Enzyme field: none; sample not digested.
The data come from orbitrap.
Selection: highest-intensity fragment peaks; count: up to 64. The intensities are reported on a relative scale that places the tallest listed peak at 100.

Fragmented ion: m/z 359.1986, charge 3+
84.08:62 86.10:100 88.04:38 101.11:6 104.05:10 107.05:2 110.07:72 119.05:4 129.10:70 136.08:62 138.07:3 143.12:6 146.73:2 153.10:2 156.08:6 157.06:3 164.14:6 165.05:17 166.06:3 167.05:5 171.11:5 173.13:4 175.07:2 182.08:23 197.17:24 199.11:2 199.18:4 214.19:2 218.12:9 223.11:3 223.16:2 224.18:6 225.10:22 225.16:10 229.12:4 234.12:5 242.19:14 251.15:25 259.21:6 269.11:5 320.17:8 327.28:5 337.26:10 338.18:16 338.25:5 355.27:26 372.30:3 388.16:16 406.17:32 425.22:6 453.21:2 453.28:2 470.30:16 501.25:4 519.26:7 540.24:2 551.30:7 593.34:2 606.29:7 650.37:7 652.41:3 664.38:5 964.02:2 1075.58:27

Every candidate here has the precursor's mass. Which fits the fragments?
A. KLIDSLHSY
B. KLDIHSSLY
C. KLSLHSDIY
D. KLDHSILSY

A

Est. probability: 99%
Ions assigned: 182.08 [y1+] | 269.11 [y2+] | 406.17 [y3+] | 519.26 [y4+] | 606.29 [y5+] | 242.19 [b2+] | 355.27 [b3+] | 470.30 [b4+] | 388.16 [y3-H2O+] | 501.25 [y4-H2O+] | 224.18 [b2-H2O+] | 225.16 [b2-NH3+] | 337.26 [b3-H2O+] | 338.25 [b3-NH3+] | 652.41 [b6-H2O+] | 101.11 [a1+] | 214.19 [a2+] | 327.28 [a3+] | 1075.58 [p+] | 223.16 [internal LH-CO] | 225.10 [internal HS] | 229.12 [internal ID] | 251.15 [internal LH] | 320.17 [internal SLH-H2O] | 338.18 [internal SLH] | 425.22 [internal SLHS] | 453.21 [internal DSLH] | 84.08 [immonium K-NH3] | 86.10 [immonium L/I] | 88.04 [immonium D] | 110.07 [immonium H] | 136.08 [immonium Y]